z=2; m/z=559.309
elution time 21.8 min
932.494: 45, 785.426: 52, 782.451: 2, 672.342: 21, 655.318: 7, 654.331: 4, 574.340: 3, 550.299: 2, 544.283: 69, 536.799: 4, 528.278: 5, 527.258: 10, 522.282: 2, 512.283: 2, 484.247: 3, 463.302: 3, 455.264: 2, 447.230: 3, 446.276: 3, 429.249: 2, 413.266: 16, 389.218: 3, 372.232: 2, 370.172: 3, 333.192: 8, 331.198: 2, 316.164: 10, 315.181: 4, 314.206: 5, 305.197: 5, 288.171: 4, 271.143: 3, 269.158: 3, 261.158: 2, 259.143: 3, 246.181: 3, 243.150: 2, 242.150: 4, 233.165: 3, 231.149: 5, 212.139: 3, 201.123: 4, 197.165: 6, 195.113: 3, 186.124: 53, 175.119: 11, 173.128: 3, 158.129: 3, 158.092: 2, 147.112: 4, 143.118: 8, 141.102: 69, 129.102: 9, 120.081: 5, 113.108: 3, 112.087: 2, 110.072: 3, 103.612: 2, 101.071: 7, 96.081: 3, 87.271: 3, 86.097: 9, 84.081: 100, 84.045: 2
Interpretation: [+57.0215]-KFLQPGSQR (confidence 80%); K[+57.0215]FLQPGSQR (confidence 10%)
Same sequence; the site is what is uncertain.
Neutral mass: 1116.603 Da
Fragment annotation under the best match: 84.045 -> Imm-Q-NH3, 84.081 -> Imm-K-NH3, 86.097 -> Imm-L/I, 101.071 -> Imm-Q, 112.087 -> Imm-R-NH3, 120.081 -> Imm-F, 158.092 -> y1-NH3, 158.129 -> a1, 175.119 -> y1, 186.124 -> b1, 233.165 -> internal FL-CO, 242.150 -> internal LQ, 261.158 -> internal FL, 305.197 -> a2, 315.181 -> b2-H2O, 316.164 -> b2-NH3, 333.192 -> b2, 370.172 -> internal QPGS, 389.218 -> internal FLQ, 429.249 -> b3-NH3, 446.276 -> b3, 447.230 -> y4, 527.258 -> y5-NH3, 544.283 -> y5, 550.299 -> precursor-H2O 2+, 574.340 -> b4, 654.331 -> y6-H2O, 655.318 -> y6-NH3, 672.342 -> y6, 785.426 -> y7, 932.494 -> y8

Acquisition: The sample: genotype: wild type; material: liver. The peptides come from proteins digested with trypsin. Fragmentation method: HCD.